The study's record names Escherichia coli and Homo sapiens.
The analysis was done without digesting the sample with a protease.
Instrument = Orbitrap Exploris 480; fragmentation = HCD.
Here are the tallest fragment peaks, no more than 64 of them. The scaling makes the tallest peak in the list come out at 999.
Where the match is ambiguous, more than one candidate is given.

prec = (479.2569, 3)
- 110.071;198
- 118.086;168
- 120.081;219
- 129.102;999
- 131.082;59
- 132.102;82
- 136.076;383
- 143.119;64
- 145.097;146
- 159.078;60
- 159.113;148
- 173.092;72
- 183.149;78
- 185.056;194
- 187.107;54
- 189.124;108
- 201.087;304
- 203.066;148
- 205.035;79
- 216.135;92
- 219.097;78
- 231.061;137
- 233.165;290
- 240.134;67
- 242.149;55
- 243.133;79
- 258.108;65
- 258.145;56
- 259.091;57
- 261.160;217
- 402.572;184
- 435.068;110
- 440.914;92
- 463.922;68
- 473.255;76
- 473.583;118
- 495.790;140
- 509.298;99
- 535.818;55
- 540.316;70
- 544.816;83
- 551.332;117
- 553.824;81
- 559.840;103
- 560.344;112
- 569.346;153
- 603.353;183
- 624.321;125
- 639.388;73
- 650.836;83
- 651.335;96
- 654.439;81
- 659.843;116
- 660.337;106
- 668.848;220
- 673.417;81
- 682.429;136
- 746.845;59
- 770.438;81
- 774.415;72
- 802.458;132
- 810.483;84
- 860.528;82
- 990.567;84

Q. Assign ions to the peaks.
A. y1 +V (118.086), y2 +A (189.124), y3++ +K (159.113), y8 (990.567), y8++ (495.790), y9++ +K (559.840), y10++ +S (603.353), y10+++ (402.572), y11+++ +D (440.914), b2 +DD (231.061), b10++ (624.321), b11++ +A (659.843), b11-H2O++ (650.836), b11-NH3++ (651.335), a2 (203.066), precursor-H2O+++ (473.255), precursor-NH3+++ (473.583), immonium F (120.081), y9++ iso1 (560.344)

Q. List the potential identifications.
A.
1. DDSKELQRFKAV: almost certain